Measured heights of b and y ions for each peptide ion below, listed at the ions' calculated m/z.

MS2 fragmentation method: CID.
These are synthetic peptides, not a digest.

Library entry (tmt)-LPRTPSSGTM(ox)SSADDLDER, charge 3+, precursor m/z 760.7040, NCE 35
304.162 41 y2
343.254 7 b1
484.790 3 b7^2
532.273 14 y4
563.825 3 b9^2
647.299 17 y5
680.858 3 b11^2
724.374 14 b12^2
817.406 28 b14^2
833.364 3 y7
842.852 34 y16^2
874.920 31 b15^2
920.396 3 y8
931.462 3 b16^2
969.429 10 y18^2
988.975 100 b17^2
1007.428 3 y9
1053.497 7 b18^2

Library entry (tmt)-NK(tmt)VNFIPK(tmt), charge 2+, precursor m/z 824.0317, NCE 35
344.213 1 b1
376.276 11 y1
457.795 7 b4^2
473.328 100 y2
473.800 12 y6^2
531.329 13 b5^2
586.413 5 y3
587.871 15 b6^2
636.397 3 b7^2
652.429 5 y7^2
701.471 12 b2
733.481 8 y4
800.539 13 b3
847.524 7 y5
914.582 10 b4
946.592 6 y6
1061.651 37 b5
1174.735 83 b6
1271.788 1 b7
1303.850 1 y7

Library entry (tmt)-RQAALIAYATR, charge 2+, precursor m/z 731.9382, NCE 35
276.167 2 y2
347.204 4 y3
385.248 4 b5^2
386.271 44 b1
441.790 22 b6^2
475.277 7 y9^2
477.308 47 b7^2
510.267 7 y4
514.330 11 b2
558.840 56 b8^2
581.304 18 y5
585.367 13 b3
594.359 80 b9^2
644.882 64 b10^2
656.404 20 b4
694.388 29 y6
769.488 16 b5
807.472 9 y7
878.509 22 y8
882.572 20 b6
949.547 33 y9
953.609 29 b7
1077.605 100 y10
1116.673 22 b8
1187.710 29 b9
1288.757 60 b10

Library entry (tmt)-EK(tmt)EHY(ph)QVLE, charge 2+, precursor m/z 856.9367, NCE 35
359.213 3 b1
491.790 7 b4^2
613.305 10 b5^2
677.334 34 b6^2
677.834 30 y8^2
716.471 4 b2
726.868 100 b7^2
783.410 89 b8^2
845.513 6 b3
868.360 3 y6
982.572 5 b4
1225.602 2 b5
1354.661 2 y8

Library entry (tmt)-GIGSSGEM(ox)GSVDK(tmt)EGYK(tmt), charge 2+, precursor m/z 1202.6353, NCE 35
596.361 19 y3
817.425 12 b7
1015.001 6 b16^2
1082.661 100 y5
1322.610 56 b12
1440.810 6 y9
1587.845 6 y10
1808.910 12 b14

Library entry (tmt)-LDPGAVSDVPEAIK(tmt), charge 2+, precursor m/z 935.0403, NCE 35
343.254 7 b1
376.276 14 y1
458.281 100 b2
489.360 6 y2
560.397 15 y3
612.355 3 b4
683.393 12 b5
689.440 2 y4
782.461 12 b6
786.492 51 y5
869.493 3 b7
885.561 48 y6
984.520 49 b8
1000.588 5 y7
1083.588 24 b9
1087.620 16 y8
1186.688 8 y9
1257.725 3 y10
1309.684 8 b11
1314.747 2 y11
1380.721 5 b12
1411.799 97 y12
1493.805 9 b13
1526.826 6 y13